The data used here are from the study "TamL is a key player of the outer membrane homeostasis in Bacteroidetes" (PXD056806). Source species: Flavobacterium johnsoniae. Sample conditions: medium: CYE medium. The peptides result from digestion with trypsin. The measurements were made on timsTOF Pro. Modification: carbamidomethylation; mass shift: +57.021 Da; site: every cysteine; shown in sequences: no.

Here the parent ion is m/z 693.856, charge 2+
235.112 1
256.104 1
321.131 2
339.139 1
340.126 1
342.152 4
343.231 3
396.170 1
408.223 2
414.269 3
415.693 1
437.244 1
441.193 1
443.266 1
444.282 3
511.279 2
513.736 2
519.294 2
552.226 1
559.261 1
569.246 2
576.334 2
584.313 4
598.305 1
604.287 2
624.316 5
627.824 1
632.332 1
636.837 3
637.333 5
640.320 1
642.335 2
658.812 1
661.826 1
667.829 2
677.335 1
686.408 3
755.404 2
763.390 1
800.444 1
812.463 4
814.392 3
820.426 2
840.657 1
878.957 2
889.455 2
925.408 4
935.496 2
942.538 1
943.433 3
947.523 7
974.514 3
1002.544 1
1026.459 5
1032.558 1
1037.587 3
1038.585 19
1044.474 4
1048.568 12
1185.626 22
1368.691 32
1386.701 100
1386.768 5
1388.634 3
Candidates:
  NSHTFNIETPVK, 99%
Mods: none
Formula: C61H95N17O20
Calculated monoisotopic mass: 1385.6939 Da
Backbone bonds with an ion: 9 of 11
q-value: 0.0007
Taxon: Flavobacterium johnsoniae
Specificity: one end was not made by the enzyme
Order not shown by the fragments: P10-K12
Explained peaks: 321.131 b3-18, 339.139 b3, 342.152 b6-18^2, 343.231 y3, 444.282 y4, 513.736 b9-18^2, 569.246 b5-18, 584.313 y10-18^2, 627.824 y11-18^2, 636.837 y11^2, 686.408 y6, 800.444 y7, 814.392 b7, 925.408 b8-18, 943.433 b8, 947.523 y8, 1026.459 b9-18, 1044.474 b9, 1048.568 y9, 1185.626 y10, 1386.701 prec